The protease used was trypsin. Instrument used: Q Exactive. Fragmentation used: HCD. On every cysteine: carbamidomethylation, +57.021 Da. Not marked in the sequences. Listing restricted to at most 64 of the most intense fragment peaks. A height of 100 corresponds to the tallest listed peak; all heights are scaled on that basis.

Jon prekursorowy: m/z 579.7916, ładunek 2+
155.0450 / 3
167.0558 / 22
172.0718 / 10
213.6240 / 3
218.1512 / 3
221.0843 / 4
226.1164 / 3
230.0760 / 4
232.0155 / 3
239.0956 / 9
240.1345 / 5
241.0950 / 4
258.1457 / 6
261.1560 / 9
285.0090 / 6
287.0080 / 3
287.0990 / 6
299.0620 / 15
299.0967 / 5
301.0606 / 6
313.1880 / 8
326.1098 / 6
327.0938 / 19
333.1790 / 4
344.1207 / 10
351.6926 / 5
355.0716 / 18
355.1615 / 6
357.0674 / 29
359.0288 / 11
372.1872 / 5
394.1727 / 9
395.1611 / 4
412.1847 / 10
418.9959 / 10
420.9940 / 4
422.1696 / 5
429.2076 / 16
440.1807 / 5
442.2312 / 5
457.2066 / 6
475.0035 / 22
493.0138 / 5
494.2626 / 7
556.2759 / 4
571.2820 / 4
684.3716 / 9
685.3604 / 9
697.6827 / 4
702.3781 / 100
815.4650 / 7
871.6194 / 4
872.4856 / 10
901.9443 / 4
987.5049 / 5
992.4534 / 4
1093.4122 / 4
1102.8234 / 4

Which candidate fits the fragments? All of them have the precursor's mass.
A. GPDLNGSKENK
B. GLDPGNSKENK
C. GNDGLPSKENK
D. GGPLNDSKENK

Candidate C: GNDGLPSKENK. The matched b and y ions number 1 for A, 1 for B, 11 for C and 1 for D.

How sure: confident
Matched peaks:
* 261.16 = y(2)
* 702.38 = y(6)
* 351.69 = y(6)(2+)
* 815.47 = y(7)
* 872.49 = y(8)
* 987.50 = y(9)
* 494.26 = y(9)(2+)
* 172.07 = b(2)
* 287.10 = b(3)
* 344.12 = b(4)
* 457.21 = b(5)
* 372.19 = y(3)-H2O
* 684.37 = y(6)-H2O
* 155.05 = b(2)-NH3
* 326.11 = b(4)-H2O
* 327.09 = b(4)-NH3
* 440.18 = b(5)-NH3
* 429.21 = a(5)
* 571.28 = precursor-NH3(2+)
* 230.08 = internal ND
* 240.13 = internal KE-H2O
* 258.15 = internal KE
* 313.19 = internal PSK
* 442.23 = internal PSKE
* 556.28 = internal PSKEN